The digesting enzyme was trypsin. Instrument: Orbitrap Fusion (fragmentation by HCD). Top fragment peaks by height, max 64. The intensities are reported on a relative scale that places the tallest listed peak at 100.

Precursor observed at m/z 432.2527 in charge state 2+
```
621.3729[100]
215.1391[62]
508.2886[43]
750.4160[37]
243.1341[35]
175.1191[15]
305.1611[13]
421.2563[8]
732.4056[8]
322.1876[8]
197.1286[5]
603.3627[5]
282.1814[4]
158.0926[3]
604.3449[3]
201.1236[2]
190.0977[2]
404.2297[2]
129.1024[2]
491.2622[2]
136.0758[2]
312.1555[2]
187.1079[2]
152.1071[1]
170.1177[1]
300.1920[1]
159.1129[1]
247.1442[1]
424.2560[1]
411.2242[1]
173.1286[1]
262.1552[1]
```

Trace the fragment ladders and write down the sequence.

The neutral mass is 862.491 Da for the 2+ precursor at m/z 432.2527.

From the C-terminus, the y series, with water plus one proton (19.018) as its origin:
y1 175.1191: +156.1013 = R
y2 322.1876: +147.0685 = F
y3 421.2563: +99.0687 = V
y4 508.2886: +87.0323 = S
y5 621.3729: +113.0843 = L/I
y6 750.4160: +129.0431 = E
How far from the last y ion to MH+? 113.08 = L/I

LELSVFR, calculated mass 862.491 Da, is the peptide that was matched. These steps cannot tell L from I.

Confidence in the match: confident, 99%
Ion assignments:
ion	m/z
y1-NH3	158.0926
int. SV-CO	159.1129
int. LS-CO	173.1286
y1	175.1191
int. SV	187.1079
int. LS	201.1236
a2	215.1391
b2	243.1341
int. VF	247.1442
int. LSV-H2O	282.1814
int. LSV	300.1920
y2-NH3	305.1611
y2	322.1876
y3-NH3	404.2297
y3	421.2563
y4-NH3	491.2622
y4	508.2886
y5-H2O	603.3627
y5-NH3	604.3449
y5	621.3729
y6-H2O	732.4056
y6	750.4160